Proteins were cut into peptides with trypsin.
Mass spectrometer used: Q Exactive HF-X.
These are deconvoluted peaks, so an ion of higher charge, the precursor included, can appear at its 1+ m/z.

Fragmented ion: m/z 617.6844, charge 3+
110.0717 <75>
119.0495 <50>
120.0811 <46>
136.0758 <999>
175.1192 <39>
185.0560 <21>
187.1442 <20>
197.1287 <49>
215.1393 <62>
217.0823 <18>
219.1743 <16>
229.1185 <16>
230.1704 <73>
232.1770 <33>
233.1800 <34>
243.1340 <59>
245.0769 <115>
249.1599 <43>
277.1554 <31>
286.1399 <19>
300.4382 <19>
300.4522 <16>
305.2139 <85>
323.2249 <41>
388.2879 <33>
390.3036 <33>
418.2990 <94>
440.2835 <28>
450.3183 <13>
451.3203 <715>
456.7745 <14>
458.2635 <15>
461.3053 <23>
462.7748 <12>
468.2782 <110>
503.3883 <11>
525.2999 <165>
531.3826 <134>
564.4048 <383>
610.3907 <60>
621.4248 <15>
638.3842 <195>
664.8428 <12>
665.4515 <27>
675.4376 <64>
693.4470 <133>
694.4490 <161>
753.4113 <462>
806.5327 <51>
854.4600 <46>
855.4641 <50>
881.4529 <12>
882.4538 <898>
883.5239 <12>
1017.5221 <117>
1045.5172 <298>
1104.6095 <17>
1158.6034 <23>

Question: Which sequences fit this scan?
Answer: [TMTpro]-YGIDEYLELK[TMTpro] 0.99

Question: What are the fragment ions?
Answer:
136.0758 imm(Y)
215.1393 LE-CO internal
217.0823 DE-CO internal
229.1185 ID internal
243.1340 LE internal
245.0769 DE internal
249.1599 YL-CO internal
277.1554 YL internal
286.1399 GID internal
305.2139 tag ion
440.2835 a1
451.3203 y1
468.2782 b1
525.2999 b2
564.4048 y2
610.3907 a3
638.3842 b3
675.4376 y3-H2O
693.4470 y3
753.4113 b4
806.5327 y4
854.4600 a5
855.4641 a5 M+1
882.4538 b5
1017.5221 a6
1045.5172 b6
1158.6034 b7

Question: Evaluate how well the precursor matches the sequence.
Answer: The deviation from the calculated m/z of 617.6847 is -0.5 ppm.